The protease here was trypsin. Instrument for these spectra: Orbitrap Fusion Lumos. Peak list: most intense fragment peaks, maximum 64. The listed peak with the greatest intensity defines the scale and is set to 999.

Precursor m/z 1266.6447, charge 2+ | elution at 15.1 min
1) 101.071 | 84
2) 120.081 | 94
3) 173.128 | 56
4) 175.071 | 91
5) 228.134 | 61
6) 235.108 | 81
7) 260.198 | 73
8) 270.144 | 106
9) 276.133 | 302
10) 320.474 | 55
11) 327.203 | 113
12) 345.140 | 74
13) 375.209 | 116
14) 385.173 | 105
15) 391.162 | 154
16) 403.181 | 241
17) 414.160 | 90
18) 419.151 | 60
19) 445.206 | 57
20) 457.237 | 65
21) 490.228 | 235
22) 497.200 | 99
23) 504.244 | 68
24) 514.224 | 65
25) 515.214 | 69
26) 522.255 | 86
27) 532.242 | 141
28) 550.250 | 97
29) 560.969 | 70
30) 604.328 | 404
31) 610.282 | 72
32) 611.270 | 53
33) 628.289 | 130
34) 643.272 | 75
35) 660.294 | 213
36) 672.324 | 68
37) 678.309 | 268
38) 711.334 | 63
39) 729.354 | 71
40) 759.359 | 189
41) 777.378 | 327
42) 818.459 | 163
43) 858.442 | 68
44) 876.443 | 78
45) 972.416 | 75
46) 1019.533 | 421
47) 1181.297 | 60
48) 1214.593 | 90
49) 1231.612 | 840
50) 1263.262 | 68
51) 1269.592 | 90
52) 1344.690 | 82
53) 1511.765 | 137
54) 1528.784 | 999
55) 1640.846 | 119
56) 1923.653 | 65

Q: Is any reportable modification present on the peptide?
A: Negative.

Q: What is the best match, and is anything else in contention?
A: SSLDFQVVQPSLPDSNTITQDLK
Probability correct: 0.99
Other possibilities: none close

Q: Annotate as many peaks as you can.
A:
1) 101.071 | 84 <imm(Q)>
2) 120.081 | 94 <imm(F)>
3) 173.128 | 56 <unknown>
4) 175.071 | 91 <b2+>
5) 228.134 | 61 <internal-QV>
6) 235.108 | 81 <unknown>
7) 260.198 | 73 <y2+>
8) 270.144 | 106 <b3-H2O+>
9) 276.133 | 302 <internal-FQ>
10) 320.474 | 55 <unknown>
11) 327.203 | 113 <internal-QVV>
12) 345.140 | 74 <internal-TQD>
13) 375.209 | 116 <unknown>
14) 385.173 | 105 <b4-H2O+>
15) 391.162 | 154 <internal-DFQ>
16) 403.181 | 241 <b4+>
17) 414.160 | 90 <internal-PDSN>
18) 419.151 | 60 <unknown>
19) 445.206 | 57 <unknown>
20) 457.237 | 65 <unknown>
21) 490.228 | 235 <internal-DFQV>
22) 497.200 | 99 <unknown>
23) 504.244 | 68 <internal-LDFQ>
24) 514.224 | 65 <unknown>
25) 515.214 | 69 <unknown>
26) 522.255 | 86 <a5+>
27) 532.242 | 141 <b5-H2O+>
28) 550.250 | 97 <b5+>
29) 560.969 | 70 <unknown>
30) 604.328 | 404 <y5+>
31) 610.282 | 72 <unknown>
32) 611.270 | 53 <unknown>
33) 628.289 | 130 <internal-PDSNTI>
34) 643.272 | 75 <unknown>
35) 660.294 | 213 <b6-H2O+>
36) 672.324 | 68 <unknown>
37) 678.309 | 268 <b6+>
38) 711.334 | 63 <unknown>
39) 729.354 | 71 <unknown>
40) 759.359 | 189 <b7-H2O+>
41) 777.378 | 327 <b7+>
42) 818.459 | 163 <y7+>
43) 858.442 | 68 <unknown>
44) 876.443 | 78 <b8+>
45) 972.416 | 75 <unknown>
46) 1019.533 | 421 <y9+>
47) 1181.297 | 60 <unknown>
48) 1214.593 | 90 <y11-NH3+>
49) 1231.612 | 840 <y11+>
50) 1263.262 | 68 <unknown>
51) 1269.592 | 90 <unknown>
52) 1344.690 | 82 <y12+>
53) 1511.765 | 137 <y14-NH3+>
54) 1528.784 | 999 <y14+>
55) 1640.846 | 119 <unknown>
56) 1923.653 | 65 <unknown>

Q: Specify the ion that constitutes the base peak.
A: At m/z 1528.784 the ion is y14+, which denotes the last 14 residues (PSLPDSNTITQDLK), charge 1+.